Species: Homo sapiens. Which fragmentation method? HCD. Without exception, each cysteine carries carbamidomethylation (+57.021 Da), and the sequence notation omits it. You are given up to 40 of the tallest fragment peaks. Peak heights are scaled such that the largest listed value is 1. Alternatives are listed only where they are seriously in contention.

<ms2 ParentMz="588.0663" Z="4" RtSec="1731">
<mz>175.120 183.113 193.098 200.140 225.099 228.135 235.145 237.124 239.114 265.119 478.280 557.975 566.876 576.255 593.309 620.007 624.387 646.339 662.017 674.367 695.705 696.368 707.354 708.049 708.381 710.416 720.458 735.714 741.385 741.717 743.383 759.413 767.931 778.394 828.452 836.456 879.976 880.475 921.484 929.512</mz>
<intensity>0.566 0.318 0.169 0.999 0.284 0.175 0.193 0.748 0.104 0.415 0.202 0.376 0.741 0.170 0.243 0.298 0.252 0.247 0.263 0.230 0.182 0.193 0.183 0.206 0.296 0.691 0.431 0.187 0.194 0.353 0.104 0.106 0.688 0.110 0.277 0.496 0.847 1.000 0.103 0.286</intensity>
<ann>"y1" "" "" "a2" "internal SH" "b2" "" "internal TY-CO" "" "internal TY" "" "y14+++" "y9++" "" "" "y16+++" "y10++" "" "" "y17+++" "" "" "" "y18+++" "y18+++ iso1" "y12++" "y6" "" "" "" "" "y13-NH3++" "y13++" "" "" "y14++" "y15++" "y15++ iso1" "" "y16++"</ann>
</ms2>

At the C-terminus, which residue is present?
Arginine (R)

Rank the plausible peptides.
NLTYVSHDGDDKKRPVIVHR
Assignment confidence: 0.99
Other candidates: none in contention

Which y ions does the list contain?
y1, y6, y9, y10, y12, y13, y14, y15, y16, y17 and y18.

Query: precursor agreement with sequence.
The m/z should be 588.0660 in theory, so the error is +0.5 ppm.